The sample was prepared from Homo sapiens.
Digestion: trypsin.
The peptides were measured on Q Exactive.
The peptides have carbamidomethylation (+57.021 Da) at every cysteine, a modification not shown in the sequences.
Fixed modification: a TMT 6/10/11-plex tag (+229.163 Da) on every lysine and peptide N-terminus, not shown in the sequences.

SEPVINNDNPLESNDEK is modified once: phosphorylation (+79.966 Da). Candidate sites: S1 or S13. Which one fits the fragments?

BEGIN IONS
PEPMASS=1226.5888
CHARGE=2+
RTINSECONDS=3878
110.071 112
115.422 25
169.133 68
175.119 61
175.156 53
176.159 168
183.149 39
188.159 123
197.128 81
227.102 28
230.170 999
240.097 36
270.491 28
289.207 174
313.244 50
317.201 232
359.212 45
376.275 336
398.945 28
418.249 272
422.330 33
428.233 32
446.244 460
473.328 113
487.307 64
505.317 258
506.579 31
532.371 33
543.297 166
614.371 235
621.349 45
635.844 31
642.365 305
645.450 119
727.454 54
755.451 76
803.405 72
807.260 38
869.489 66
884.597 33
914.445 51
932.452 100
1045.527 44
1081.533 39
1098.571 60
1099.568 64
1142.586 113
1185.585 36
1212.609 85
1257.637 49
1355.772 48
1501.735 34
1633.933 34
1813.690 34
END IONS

S13 is the site: SEPVINNDNPLES(ph)NDEK. Agreement with b1 at 317.201, b2 at 446.244 and b4 at 642.365 is found for S13 but not for S1.

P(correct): 0.99
Identified fragments:
169.133	internal-PV-28
197.128	internal-PV
227.102	internal-EP
230.170	intact tag
289.207	a1
317.201	b1
376.275	y1
418.249	a2
428.233	b2-18
446.244	b2
487.307	y2-18
505.317	y2
543.297	b3
614.371	a4
642.365	b4
727.454	a5
755.451	b5
803.405	y5-98
869.489	b6
932.452	y6-98
1045.527	y7-98
1081.533	b8-17
1098.571	b8
1099.568	b8 M+1
1142.586	y8-98
1212.609	b9